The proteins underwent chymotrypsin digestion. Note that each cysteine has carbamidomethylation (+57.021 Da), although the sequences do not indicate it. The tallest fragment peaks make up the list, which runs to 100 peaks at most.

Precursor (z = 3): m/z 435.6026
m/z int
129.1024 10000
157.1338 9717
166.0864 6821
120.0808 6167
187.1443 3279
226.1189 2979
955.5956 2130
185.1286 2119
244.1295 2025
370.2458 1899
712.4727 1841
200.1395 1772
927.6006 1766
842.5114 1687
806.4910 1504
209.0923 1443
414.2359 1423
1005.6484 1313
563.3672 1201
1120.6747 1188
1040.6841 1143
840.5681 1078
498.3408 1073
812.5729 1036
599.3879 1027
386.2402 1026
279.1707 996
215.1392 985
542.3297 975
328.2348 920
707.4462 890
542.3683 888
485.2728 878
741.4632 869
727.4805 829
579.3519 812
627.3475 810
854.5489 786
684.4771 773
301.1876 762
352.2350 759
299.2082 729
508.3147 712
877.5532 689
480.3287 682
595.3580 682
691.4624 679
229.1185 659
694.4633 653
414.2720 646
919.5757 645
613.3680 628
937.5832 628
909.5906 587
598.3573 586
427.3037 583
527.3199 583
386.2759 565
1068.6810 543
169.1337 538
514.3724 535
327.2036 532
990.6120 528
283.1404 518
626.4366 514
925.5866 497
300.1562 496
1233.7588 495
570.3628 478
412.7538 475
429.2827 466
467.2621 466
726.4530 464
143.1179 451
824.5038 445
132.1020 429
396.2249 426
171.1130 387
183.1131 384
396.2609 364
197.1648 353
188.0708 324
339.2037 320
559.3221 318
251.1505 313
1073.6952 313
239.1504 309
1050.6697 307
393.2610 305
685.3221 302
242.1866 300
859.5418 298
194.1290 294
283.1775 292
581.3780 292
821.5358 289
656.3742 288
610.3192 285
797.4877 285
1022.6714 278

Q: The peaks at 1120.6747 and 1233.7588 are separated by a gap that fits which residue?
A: For a gap of 113.0841, the match is leucine or isoleucine (L/I), with residue mass 113.0841.

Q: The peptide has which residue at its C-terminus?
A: Phenylalanine, i.e. F.

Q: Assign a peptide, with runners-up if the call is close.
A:
#1 ALDKGLKAKTIF - 0.99

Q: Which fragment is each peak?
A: Imm-F 120.0808, a2 157.1338, y1 166.0864, b2 185.1286, y2 279.1707, internal AKT-H2O 283.1775, internal KGL 299.2082, b3 300.1562, internal AKT 301.1876, internal KAK 328.2348, internal GLKA 370.2458, internal LDKG 414.2359, internal AKTI 414.2720, internal KGLK 427.3037, internal KAKT 429.2827, b5-H2O 467.2621, b5 485.2728, y4 508.3147, b11(2+) 570.3628, y5 579.3519, b6 598.3573, y6 707.4462, b7 726.4530, b8 797.4877, y8-H2O 859.5418, y8 877.5532, b9 925.5866, y9 1005.6484, y10 1120.6747, y11 1233.7588